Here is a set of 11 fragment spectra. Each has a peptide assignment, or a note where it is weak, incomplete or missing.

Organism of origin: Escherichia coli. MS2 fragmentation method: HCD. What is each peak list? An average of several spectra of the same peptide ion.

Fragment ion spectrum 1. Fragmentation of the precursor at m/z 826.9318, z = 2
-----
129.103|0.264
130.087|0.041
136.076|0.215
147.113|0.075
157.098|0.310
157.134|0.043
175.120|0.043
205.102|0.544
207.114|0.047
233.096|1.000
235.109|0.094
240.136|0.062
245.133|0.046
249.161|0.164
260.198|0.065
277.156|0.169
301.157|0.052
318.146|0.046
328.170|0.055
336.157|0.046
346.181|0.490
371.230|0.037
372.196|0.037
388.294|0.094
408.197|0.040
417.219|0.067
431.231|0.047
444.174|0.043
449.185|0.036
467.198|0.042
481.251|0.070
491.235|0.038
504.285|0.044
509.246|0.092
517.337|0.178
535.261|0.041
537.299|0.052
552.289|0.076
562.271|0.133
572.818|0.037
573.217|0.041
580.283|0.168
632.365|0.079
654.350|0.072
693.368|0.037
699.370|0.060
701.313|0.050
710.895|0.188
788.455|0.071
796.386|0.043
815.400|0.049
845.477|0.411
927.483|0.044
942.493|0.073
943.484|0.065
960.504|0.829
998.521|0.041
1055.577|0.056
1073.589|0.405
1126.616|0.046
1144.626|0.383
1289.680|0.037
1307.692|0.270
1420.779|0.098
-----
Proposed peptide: TMLYAIN(+0.98)GGVDEKLK
Probability: 0.99
Calculated mass: 1651.8491 Da
Species: Escherichia coli
Annotation:
mz,ion
233.10,b2+
960.50,y9+
205.10,a2+
346.18,b3+
845.48,y8+
1073.59,y10+
1144.63,y11+
157.10,internal GV
1307.69,y12+
129.10,y1-H2O+
136.08,immonium Y
710.90,y13++
517.34,y4+
277.16,internal LY
580.28,b5+
249.16,internal LY-CO
562.27,b5-H2O+
1420.78,y13+
235.11,internal YA
388.29,y3+
509.25,b4+
632.37,y5+
552.29,a5+
147.11,y1+
942.49,y9-H2O+
654.35,y12++
788.46,y7+
481.25,a4+
943.48,y9-NH3+
260.20,y2+
1055.58,y10-H2O+
328.17,b3-H2O+
537.30,y10++
207.11,internal YA-CO
245.13,internal ML
1126.62,y11-H2O+
130.09,y1-NH3+
408.20,internal MLY
491.24,b4-H2O+
572.82,y11++
371.23,internal EKL
1289.68,y12-H2O+
693.37,b6+

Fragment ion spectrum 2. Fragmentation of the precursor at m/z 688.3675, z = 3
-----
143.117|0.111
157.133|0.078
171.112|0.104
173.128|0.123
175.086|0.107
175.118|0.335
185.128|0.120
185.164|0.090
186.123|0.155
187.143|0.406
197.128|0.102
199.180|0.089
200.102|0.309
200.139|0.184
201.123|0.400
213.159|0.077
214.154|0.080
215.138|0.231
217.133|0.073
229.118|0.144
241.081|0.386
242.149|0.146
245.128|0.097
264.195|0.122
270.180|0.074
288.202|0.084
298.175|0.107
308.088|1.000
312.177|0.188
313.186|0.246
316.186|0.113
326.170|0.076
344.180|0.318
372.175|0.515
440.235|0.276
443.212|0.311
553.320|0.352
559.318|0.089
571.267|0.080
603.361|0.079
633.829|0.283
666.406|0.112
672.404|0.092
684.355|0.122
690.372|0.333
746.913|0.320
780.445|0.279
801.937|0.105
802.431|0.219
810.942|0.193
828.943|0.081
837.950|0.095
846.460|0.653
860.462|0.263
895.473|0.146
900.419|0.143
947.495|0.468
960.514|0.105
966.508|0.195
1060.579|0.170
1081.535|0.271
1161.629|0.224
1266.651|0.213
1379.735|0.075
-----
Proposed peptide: (+42.01)-TDIAQLLGKDADNLLQHR
Probability: 0.99
Calculated mass: 2062.0807 Da
Species: Escherichia coli
Annotation:
mz,ion
846.46,y15++
372.18,b3+
201.12,internal DI-CO
241.08,b2-H2O+
553.32,y4+
175.12,y1+
690.37,y12++
746.91,y13++
344.18,a3+
443.21,b4+
200.10,internal AQ
633.83,y11++
780.45,y6+
440.24,y3+
1081.54,y9+
313.19,internal IAQ
802.43,y14-NH3++
1266.65,y11+
966.51,y8+
810.94,y14++
312.18,y2+
186.12,internal GK
242.15,internal QL
895.47,y7+
229.12,internal DI
684.36,b6+
185.13,internal IA
666.41,y5+
143.12,internal LG-CO
960.51,y17++
801.94,y14-H2O++
171.11,internal LG
837.95,y15-NH3++
214.15,internal QL-CO
571.27,b5+
157.13,internal IA-CO
1379.74,y12+

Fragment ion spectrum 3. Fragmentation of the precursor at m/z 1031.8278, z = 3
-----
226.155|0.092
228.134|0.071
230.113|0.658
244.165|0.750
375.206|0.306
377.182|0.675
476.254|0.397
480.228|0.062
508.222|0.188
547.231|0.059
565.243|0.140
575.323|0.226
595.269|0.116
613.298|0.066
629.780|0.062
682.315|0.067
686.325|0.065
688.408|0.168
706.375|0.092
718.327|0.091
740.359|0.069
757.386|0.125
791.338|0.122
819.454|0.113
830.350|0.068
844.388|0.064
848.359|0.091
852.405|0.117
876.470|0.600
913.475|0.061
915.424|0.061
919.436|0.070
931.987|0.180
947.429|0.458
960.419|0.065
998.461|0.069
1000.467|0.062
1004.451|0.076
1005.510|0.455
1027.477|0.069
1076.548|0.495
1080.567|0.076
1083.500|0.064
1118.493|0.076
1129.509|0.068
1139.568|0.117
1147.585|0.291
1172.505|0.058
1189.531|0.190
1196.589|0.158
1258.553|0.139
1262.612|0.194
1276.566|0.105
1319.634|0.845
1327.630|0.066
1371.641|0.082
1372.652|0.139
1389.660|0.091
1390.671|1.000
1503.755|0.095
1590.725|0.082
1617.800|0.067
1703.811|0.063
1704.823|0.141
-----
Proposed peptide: TQFMGPEGVGNASLSNIAGDAAEGMLVTMPK
Probability: 0.99
Calculated mass: 3092.4617 Da
Species: Escherichia coli
Annotation:
mz,ion
1390.67,y14+
1319.63,y13+
244.17,y2+
377.18,b3+
230.11,b2+
876.47,y8+
1076.55,y10+
947.43,b9+
1005.51,y9+
476.25,y4+
375.21,y3+
1147.59,y11+
575.32,y5+
1262.61,y12+
1189.53,b12+
508.22,b4+
688.41,y6+
1704.82,y17+
565.24,b5+
1258.55,b13-H2O+
791.34,b7+
819.45,y7+
1276.57,b13+
1503.76,y15+
226.16,y2-H2O+
848.36,b8+
1590.73,b16+
1371.64,b14-H2O+
1118.49,b11+
1004.45,b10+
228.13,internal NI
919.44,a9+
830.35,b8-H2O+
1617.80,y16+
1703.81,b17+
480.23,a4+
547.23,b5-H2O+
1172.51,b12-NH3+

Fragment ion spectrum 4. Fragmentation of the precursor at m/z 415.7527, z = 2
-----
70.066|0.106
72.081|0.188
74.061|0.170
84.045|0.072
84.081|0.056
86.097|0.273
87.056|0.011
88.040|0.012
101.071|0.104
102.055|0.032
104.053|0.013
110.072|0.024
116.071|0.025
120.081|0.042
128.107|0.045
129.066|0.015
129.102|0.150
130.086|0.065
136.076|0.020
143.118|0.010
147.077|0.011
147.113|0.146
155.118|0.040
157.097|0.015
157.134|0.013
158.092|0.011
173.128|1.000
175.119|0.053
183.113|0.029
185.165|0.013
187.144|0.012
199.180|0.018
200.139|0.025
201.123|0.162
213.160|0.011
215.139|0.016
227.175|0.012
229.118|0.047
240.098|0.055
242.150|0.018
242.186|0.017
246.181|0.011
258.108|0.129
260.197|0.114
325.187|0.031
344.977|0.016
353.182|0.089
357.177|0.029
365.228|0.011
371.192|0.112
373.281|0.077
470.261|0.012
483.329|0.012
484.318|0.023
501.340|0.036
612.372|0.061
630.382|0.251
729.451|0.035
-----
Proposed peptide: TVEQLLK
Probability: 0.99
Calculated mass: 829.4909 Da
Species: Escherichia coli
Annotation:
mz,ion
173.13,a2+
86.10,immonium L/I
630.38,y5+
72.08,immonium V
74.06,a1+
201.12,b2+
129.10,y1-H2O+
147.11,y1+
258.11,internal EQ
260.20,y2+
371.19,internal EQL
101.07,immonium Q
353.18,internal EQL-H2O
373.28,y3+
84.05,immonium E-H2O
130.09,y1-NH3+
612.37,y5-H2O+
84.08,immonium K-NH3
240.10,internal EQ-H2O
229.12,internal VE
501.34,y4+
729.45,y6+
102.06,immonium E
357.18,internal VEQ
183.11,b2-H2O+
484.32,y4-NH3+
199.18,internal LL-CO
242.15,internal QL
242.19,y2-H2O+
483.33,y4-H2O+
227.18,internal LL
470.26,internal VEQL
365.23,y6++

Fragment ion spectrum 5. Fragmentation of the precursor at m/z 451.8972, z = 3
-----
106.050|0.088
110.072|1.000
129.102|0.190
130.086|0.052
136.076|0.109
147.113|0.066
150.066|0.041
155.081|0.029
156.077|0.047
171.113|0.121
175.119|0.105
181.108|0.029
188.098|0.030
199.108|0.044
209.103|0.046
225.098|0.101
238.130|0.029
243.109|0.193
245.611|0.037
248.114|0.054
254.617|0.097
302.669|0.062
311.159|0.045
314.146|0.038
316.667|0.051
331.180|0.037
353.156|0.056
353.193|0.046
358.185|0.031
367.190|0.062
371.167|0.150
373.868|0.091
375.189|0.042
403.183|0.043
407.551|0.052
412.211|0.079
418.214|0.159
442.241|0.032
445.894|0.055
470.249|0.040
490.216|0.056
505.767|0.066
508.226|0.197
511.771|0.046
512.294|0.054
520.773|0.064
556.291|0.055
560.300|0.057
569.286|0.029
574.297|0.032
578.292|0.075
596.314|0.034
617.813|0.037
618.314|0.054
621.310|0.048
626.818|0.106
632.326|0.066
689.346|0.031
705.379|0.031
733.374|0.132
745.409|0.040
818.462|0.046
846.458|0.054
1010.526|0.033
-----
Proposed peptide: TPSRPGHLHGAHS
Probability: 0.99
Calculated mass: 1352.6698 Da
Species: Escherichia coli
Annotation:
mz,ion
110.07,immonium H
508.23,y5+
243.11,y2+
418.21,y12+++
371.17,y4+
733.37,b7+
171.11,a2+
626.82,y12++
225.10,y2-H2O+
254.62,y5++
106.05,y1+
578.29,y11++
632.33,internal PSRPGH
520.77,b10++
367.19,b7++
490.22,y5-H2O+
353.16,y4-H2O+
556.29,b11++
445.89,precursor-H2O+++
846.46,b8+
618.31,y12-H2O++ 13C
621.31,y6+
209.10,internal AH
818.46,a8+
511.77,b10-H2O++
311.16,y6++
199.11,b2+
403.18,internal HGAH
314.15,y3+
245.61,y5-H2O++
617.81,y12-H2O++
596.31,b6+
442.24,b4+
705.38,a7+
358.19,b7-H2O++
569.29,y11-H2O++
155.08,internal PG
181.11,internal AH-CO

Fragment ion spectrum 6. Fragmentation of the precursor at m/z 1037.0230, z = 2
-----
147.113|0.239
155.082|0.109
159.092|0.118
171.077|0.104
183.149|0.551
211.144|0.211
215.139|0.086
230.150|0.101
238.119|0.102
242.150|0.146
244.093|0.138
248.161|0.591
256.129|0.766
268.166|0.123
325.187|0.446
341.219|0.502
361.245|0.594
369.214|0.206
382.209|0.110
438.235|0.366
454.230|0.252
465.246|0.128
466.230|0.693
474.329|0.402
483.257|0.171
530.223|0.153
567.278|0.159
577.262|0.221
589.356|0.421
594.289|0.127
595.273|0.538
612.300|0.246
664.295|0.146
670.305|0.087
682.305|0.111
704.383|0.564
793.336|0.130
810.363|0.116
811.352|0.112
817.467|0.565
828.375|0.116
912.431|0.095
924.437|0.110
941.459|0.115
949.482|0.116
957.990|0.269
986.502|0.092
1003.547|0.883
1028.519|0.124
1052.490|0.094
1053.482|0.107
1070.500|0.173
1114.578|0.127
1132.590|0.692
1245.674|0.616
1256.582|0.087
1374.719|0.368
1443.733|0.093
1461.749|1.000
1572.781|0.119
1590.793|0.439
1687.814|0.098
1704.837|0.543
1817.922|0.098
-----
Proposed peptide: TGPLNESELEWLDDILTK
Probability: 0.99
Calculated mass: 2072.0314 Da
Species: Escherichia coli
Annotation:
mz,ion
1461.75,y12+
1003.55,y8+
256.13,b3+
466.23,b5-NH3+
1132.59,y9+
1245.67,y10+
361.25,y3+
248.16,y2+
817.47,y7+
704.38,y6+
183.15,internal PL-CO
1704.84,y14+
595.27,b6-NH3+
341.22,a4+
325.19,internal PLN
1590.79,y13+
589.36,y5+
474.33,y4+
1374.72,y11+
957.99,y16++
454.23,internal PLNE
612.30,b6+
147.11,y1+
211.14,internal PL
369.21,b4+
1070.50,b10+
483.26,b5+
530.22,internal WLDD
244.09,internal NE
465.25,b5-H2O+
1114.58,y9-H2O+
594.29,b6-H2O+
1028.52,precursor-NH3++
268.17,internal GPL
1572.78,y13-H2O+
159.09,immonium W
810.36,b8-H2O+
949.48,y16-NH3++
828.38,b8+
941.46,b9+
811.35,b8-NH3+
682.31,b7-NH3+
382.21,internal GPLN
924.44,b9-NH3+
155.08,internal GP
1053.48,b10-NH3+
238.12,b3-H2O+
230.15,y2-H2O+
1687.81,y14-NH3+
1817.92,y15+
1052.49,b10-H2O+
1443.73,y12-H2O+
986.50,y17++
1256.58,b11+
670.31,internal PLNESE
215.14,internal LT

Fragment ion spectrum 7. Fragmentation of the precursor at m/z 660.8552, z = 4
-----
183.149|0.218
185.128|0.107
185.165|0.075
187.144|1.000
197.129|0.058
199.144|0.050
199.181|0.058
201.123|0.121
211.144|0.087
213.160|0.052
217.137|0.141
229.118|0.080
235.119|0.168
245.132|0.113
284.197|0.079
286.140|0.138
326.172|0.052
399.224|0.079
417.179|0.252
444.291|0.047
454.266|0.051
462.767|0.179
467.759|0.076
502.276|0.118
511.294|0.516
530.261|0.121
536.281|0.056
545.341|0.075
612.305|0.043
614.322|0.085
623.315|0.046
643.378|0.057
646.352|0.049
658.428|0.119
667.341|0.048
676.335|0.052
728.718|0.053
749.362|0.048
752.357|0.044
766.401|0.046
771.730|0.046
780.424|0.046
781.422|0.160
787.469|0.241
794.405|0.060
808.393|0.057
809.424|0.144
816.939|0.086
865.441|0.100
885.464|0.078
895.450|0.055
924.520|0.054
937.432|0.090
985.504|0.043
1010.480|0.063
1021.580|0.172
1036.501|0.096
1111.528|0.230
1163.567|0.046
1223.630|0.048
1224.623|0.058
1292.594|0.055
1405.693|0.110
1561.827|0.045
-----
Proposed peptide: TILETLAEHAPIQSDPHELTAVVR
Probability: 0.99
Calculated mass: 2639.3919 Da
Species: Escherichia coli
Annotation:
mz,ion
187.14,a2+
511.29,y9++
787.47,y7+
183.15,internal PI-CO
462.77,y8++
1021.58,y9+
235.12,internal PH
781.42,y14++
809.42,y22+++
658.43,y6+
502.28,y9-H2O++
185.13,internal LA
211.14,internal PI
816.94,y15++
885.46,y16++
545.34,y5+
197.13,b2-H2O+
1224.62,b23-H2O++
924.52,y8+
728.72,y20+++
676.34,y12++
199.14,internal VV
667.34,y12-H2O++
1223.63,y11+
444.29,y4+
771.73,y21+++
1561.83,y14+
985.50,y18++

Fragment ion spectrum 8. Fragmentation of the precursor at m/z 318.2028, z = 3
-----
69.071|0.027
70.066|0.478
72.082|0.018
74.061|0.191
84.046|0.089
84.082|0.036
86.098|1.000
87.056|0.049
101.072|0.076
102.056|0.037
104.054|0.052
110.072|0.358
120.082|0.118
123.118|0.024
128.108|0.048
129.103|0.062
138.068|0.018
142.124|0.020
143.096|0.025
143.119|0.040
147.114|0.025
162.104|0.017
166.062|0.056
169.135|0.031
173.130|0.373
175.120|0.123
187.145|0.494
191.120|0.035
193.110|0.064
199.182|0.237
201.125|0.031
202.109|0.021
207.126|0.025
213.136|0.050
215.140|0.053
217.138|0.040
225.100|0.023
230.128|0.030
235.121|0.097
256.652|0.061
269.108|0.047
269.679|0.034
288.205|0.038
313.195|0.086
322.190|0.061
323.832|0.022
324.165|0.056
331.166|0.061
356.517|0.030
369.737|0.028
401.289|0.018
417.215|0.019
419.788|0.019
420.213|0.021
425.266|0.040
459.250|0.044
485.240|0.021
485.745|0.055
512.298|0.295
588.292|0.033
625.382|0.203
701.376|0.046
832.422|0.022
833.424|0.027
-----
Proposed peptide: TLILSHLR
Probability: 0.99
Calculated mass: 951.5866 Da
Species: Escherichia coli
Annotation:
mz,ion
86.10,immonium L/I
187.15,a2+
173.13,internal LS-CO
110.07,immonium H
512.30,y4+
625.38,y5+
74.06,a1+
175.12,y1+
313.20,y5++
256.65,y4++
215.14,b2+
213.14,y3++
425.27,y3+
288.21,y2+
201.13,internal LS
369.74,y6++
225.10,internal SH

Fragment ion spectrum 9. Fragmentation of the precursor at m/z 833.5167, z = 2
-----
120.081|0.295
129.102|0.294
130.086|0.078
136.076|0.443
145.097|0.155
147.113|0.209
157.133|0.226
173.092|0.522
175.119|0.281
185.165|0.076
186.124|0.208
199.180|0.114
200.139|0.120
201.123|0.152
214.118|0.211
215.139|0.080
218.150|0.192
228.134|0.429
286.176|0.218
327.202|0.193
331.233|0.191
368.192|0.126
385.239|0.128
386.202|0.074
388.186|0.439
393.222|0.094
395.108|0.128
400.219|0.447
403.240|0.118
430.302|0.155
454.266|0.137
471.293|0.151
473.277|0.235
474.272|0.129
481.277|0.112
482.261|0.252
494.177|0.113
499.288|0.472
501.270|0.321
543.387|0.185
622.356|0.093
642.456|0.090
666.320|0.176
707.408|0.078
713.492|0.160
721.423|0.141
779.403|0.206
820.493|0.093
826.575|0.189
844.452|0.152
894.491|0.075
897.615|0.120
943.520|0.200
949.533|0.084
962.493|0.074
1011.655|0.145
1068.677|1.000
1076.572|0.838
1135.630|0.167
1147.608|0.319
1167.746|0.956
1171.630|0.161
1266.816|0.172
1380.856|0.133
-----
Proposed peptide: TALNVVGNALAVLVIAK
Probability: 0.99
Calculated mass: 1665.0189 Da
Species: Escherichia coli
Annotation:
mz,ion
1068.68,y11+
1167.75,y12+
173.09,b2+
499.29,b5+
400.22,b4+
228.13,internal LN
129.10,y1-H2O+
482.26,b5-NH3+
286.18,b3+
214.12,internal NV
147.11,y1+
186.12,internal NV-CO
327.20,internal LNV
218.15,y2+
331.23,y3+
826.58,y8+
543.39,y5+
1266.82,y13+
713.49,y7+
145.10,a2+
430.30,y4+
201.12,y2-NH3+
471.29,a5+
1011.66,y10+
1380.86,y14+
897.62,y9+
200.14,y2-H2O+
481.28,b5-H2O+
642.46,y6+
130.09,y1-NH3+

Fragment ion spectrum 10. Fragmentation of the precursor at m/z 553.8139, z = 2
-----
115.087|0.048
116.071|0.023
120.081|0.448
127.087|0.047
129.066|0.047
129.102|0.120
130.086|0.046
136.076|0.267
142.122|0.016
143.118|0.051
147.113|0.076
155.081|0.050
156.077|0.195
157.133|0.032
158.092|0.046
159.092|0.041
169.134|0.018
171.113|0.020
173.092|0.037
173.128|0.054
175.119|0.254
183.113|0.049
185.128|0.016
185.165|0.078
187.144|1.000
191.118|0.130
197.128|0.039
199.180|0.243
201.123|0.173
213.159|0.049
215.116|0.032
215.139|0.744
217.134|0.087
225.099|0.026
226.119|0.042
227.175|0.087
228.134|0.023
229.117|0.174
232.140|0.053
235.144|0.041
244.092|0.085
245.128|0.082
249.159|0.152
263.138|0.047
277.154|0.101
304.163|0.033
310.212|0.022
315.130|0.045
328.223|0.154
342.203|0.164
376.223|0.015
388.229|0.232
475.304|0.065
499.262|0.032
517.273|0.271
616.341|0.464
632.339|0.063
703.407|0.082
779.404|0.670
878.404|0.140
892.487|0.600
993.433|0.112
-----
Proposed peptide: TLLYVEGVGR
Probability: 0.99
Calculated mass: 1105.6132 Da
Species: Escherichia coli
Annotation:
mz,ion
187.14,a2+
215.14,b2+
779.40,y7+
892.49,y8+
616.34,y6+
517.27,y5+
136.08,immonium Y
175.12,y1+
199.18,internal LL-CO
388.23,y4+
229.12,internal VE
201.12,internal VE-CO
328.22,b3+
249.16,internal LY-CO
277.15,internal LY
227.18,internal LL
232.14,y2+
263.14,internal YV
158.09,y1-NH3+
235.14,internal YV-CO
197.13,b2-H2O+
215.12,y2-NH3+
499.26,y5-H2O+
310.21,b3-H2O+
376.22,internal LYV

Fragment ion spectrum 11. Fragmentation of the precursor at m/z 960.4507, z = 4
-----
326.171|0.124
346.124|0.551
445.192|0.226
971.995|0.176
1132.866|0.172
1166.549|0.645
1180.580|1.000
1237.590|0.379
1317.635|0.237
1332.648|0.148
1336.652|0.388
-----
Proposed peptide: TDEVLC(+57.02)LNHHIC(+57.02)C(+57.02)SGTPEVVSLHPEFISMFGPR
Probability: 0.60
Annotation:
mz,ion
1180.58,y10+
346.12,b3+
1317.64,y11+
445.19,b4+
326.17,internal PEV